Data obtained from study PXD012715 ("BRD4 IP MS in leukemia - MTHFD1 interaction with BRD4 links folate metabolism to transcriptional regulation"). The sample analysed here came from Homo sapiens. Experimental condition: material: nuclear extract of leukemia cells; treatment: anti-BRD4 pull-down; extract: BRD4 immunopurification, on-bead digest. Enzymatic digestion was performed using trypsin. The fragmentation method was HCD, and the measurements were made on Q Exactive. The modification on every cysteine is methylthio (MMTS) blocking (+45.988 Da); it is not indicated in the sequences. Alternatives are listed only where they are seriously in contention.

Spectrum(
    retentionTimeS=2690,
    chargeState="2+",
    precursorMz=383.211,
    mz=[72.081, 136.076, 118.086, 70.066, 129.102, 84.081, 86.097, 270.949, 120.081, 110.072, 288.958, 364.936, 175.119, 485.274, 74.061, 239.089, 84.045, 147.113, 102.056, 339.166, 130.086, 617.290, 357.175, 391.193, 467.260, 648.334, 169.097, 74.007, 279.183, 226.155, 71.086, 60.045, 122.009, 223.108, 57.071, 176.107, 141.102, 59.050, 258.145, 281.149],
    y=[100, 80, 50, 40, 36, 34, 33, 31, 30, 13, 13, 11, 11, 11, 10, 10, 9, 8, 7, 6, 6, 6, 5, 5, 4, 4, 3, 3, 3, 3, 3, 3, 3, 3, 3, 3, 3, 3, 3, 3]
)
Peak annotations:
y1 +V	118.086
y2 +Y	281.149
b2 +KP	226.155
b5 +ATS	485.274
b6 +Y	648.334
b3-H2O	279.183
b5-H2O	467.260
int PA-CO	141.102
int PA	169.097
int PATS	357.175
immonium S	60.045
immonium P	70.066
immonium V	72.081
immonium T	74.061
immonium K-NH3	84.081
immonium Y	136.076
Top hit: KPATSYV - 70%; else none of these - 30%
Neutral mass: 764.407 Da